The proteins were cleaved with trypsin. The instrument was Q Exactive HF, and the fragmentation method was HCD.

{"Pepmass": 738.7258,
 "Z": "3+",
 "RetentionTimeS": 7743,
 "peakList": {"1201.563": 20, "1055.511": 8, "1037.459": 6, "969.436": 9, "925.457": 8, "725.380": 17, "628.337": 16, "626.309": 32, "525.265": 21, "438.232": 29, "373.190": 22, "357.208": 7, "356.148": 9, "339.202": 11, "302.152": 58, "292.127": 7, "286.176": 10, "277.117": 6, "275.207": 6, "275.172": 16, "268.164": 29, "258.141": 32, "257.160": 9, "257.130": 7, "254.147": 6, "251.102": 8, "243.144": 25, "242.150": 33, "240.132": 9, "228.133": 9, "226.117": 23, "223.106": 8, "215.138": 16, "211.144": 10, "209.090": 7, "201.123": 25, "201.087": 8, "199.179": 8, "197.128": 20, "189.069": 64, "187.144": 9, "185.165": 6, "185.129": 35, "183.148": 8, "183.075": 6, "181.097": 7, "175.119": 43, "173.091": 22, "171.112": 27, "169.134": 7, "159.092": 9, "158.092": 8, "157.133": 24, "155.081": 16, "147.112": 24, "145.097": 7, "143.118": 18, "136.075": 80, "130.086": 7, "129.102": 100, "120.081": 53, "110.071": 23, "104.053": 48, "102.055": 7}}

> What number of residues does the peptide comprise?
It contains 20 residues.

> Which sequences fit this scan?
MGLALTAINKFEEAVTSYQK
Confidence in the match: 0.99

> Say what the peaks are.
147.112 y1 | 275.172 y2 | 438.232 y3 | 525.265 y4 | 626.309 y5 | 725.380 y6 | 925.457 y8 | 1201.563 y10 | 189.069 b2 | 302.152 b3 | 373.190 b4 | 129.102 y1-H2O | 130.086 y1-NH3 | 257.160 y2-H2O | 258.141 y2-NH3 | 143.118 GL-CO internal | 145.097 TA-CO internal | 155.081 TA-H2O internal | 157.133 LA-CO internal | 171.112 GL internal | 173.091 TA internal | 183.075 EA-H2O internal | 185.129 LA internal | 187.144 LT-CO internal | 197.128 LT-H2O internal | 201.087 EA internal | 201.123 VT internal | 215.138 LT internal | 223.106 SY-CO internal | 228.133 IN internal | 242.150 GLA internal | 243.144 NK internal | 251.102 SY internal | 268.164 ALT-H2O internal | 277.117 FE internal | 286.176 ALT internal | 292.127 YQ internal | 102.055 immonium E | 104.053 immonium M | 120.081 immonium F | 136.075 immonium Y

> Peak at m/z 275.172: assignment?
mz=275.172; ion=y2; description=the last 2 residues (QK), charge 1+